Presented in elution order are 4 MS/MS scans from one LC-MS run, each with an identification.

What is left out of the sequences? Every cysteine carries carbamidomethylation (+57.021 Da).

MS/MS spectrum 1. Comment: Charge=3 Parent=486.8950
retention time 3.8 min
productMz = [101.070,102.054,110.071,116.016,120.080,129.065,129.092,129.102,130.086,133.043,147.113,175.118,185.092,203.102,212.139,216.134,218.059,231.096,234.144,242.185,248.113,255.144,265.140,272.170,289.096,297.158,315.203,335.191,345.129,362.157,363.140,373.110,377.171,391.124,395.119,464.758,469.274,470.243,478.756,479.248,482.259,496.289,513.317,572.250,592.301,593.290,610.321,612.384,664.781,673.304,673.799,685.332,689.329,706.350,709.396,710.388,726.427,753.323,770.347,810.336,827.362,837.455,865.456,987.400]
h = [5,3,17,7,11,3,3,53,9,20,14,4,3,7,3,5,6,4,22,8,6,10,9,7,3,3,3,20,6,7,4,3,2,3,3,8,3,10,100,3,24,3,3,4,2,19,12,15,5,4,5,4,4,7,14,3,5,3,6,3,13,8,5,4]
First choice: LKTECGCQFTSK
P(correct): 99%
PTMs: only the fixed ones
Molecular formula: C60H99N17O21S2
Observed mass: 1457.663 Da
Order not fixed by the main ion series: T3-E4
Matched peaks: 129.102 y1-H2O; 482.259 y4; 234.144 y2; 133.043 imm C(cam); 335.191 y3; 593.290 y5-NH3; 147.113 y1; 827.362 y7; 610.321 y5; 120.080 imm F; 130.086 y1-NH3; 242.185 b2; 770.347 y6; 216.134 y2-H2O; 101.070 imm Q; 664.781 y11-NH3++; 987.400 y8; 673.304 y11++; 689.329 b6; 810.336 y7-NH3; 102.054 imm E; 753.323 y6-NH3; 592.301 y5-H2O

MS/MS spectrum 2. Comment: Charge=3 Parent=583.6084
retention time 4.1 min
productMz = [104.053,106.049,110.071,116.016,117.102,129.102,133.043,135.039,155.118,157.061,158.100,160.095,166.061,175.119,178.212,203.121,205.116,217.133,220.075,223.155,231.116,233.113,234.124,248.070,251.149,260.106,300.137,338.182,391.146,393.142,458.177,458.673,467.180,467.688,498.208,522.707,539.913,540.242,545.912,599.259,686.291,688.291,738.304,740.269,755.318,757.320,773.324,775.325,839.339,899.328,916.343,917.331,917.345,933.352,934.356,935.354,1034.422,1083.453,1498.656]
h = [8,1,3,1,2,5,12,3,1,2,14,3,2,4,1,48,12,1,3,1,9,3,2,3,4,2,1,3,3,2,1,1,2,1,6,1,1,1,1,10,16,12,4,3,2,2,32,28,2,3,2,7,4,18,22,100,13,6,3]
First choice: IHTGEKPFVCSECGK
P(correct): 90%
PTMs: only the fixed ones
Molecular formula: C74H117N21O24S2
Observed mass: 1747.803 Da
Order not fixed by the main ion series: T3-G4, E5-K6, P7-F8, C10-K15
Matched peaks: 133.043 imm C(cam); 205.116 b4++; 1083.453 y9; 129.102 y1-H2O; 251.149 b2; 1498.656 y13; 740.269 y6; 110.071 imm H; 839.339 y7; 545.912 y14+++; 223.155 a2

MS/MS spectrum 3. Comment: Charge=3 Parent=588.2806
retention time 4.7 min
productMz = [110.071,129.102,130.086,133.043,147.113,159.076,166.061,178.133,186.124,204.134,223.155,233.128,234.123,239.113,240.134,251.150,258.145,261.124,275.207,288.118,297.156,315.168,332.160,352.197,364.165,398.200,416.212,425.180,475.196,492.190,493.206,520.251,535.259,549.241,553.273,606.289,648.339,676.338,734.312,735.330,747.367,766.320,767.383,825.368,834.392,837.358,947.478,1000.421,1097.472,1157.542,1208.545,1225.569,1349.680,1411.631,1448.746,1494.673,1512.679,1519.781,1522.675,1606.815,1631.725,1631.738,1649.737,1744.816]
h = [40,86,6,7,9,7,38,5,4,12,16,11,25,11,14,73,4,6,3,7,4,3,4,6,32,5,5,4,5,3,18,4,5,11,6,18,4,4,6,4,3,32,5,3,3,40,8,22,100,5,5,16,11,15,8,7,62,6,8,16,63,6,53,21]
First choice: IHTGEKPYACLECGK
P(correct): 99%
PTMs: only the fixed ones
Molecular formula: C75H119N21O24S2
Observed mass: 1761.820 Da
Order not fixed by the main ion series: G4-E5
Matched peaks: 1097.472 y9; 129.102 y1-H2O; 251.150 b2; 1631.725 y14-H2O; 1512.679 y13; 1649.737 y14; 837.358 y7; 110.071 imm H; 766.320 y6; 364.165 y3; 1000.421 y8; 606.289 y5; 493.206 y4; 223.155 a2; 1225.569 y10; 1411.631 y12; 240.134 int. EK-H2O; 204.134 y2; 239.113 int. HT; 233.128 int. PY-CO; 549.241 y9++; 147.113 y1; 1494.673 y13-H2O; 288.118 int. TGE; 159.076 int. TG; 133.043 imm C(cam); 261.124 int. PY; 734.312 int. PYACLE; 352.197 b3; 130.086 y1-NH3; 475.196 y4-H2O; 1157.542 b10; 1208.545 y10-NH3; 416.212 int. TGEK; 297.156 int. GEK-H2O; 186.124 y2-H2O; 332.160 int. PYA; 520.251 b5-H2O; 648.339 b6-H2O; 425.180 int. HTGE; 258.145 int. EK; 492.190 int. PYAC; 825.368 y14++; 315.168 int. GEK

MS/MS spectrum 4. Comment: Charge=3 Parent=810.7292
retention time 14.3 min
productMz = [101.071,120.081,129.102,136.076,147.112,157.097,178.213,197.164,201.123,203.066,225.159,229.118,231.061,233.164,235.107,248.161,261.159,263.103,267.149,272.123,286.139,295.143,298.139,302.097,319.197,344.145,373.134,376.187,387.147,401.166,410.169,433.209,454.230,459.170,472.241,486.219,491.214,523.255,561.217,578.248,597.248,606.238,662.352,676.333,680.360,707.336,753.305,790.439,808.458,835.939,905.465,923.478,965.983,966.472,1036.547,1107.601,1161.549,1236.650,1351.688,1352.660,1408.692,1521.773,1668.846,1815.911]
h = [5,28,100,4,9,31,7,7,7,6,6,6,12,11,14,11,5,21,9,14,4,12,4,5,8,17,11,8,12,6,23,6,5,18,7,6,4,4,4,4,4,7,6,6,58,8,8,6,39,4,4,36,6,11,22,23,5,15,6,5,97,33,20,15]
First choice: GVDDLDFFIGDEAIDKPTYATK
P(correct): 99%
PTMs: none
Molecular formula: C110H164N24O38
Observed mass: 2429.166 Da
Order not fixed by the main ion series: G1-V2, A13-I14, P17-Y19
Matched peaks: 129.102 a2; 1408.692 y13; 680.360 y6; 808.458 y7; 923.478 y8; 1521.773 y14; 157.097 b2; 120.081 imm F; 1107.601 y10; 410.169 int. DFF; 263.103 int. DF; 1668.846 y15; 459.170 int. DDLD; 344.145 int. DDL; 1236.650 y11; 1815.911 y16; 235.107 int. YA; 272.123 b3; 295.143 int. FF; 387.147 b4; 231.061 int. DD; 233.164 int. FI-CO; 248.161 y2; 373.134 int. GDEA; 147.112 y1; 267.149 int. FF-CO; 319.197 y3; 376.187 int. LDF; 201.123 int. DL-CO; 433.209 int. FIGD; 229.118 int. DL; 1351.688 y12; 676.333 y12++; 203.066 int. DD-CO; 965.983 y17++; 790.439 y7-H2O; 662.352 y6-H2O; 261.159 int. FI; 302.097 int. GDE; 286.139 int. IGD; 523.255 int. LDFF; 136.076 imm Y; 905.465 y8-H2O; 491.214 int. DLDF; 597.248 b6-H2O

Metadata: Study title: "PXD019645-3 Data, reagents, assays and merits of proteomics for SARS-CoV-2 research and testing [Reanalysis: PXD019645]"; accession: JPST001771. The sample: material: cells. The protease here was trypsin. The instrument was Orbitrap Fusion Lumos.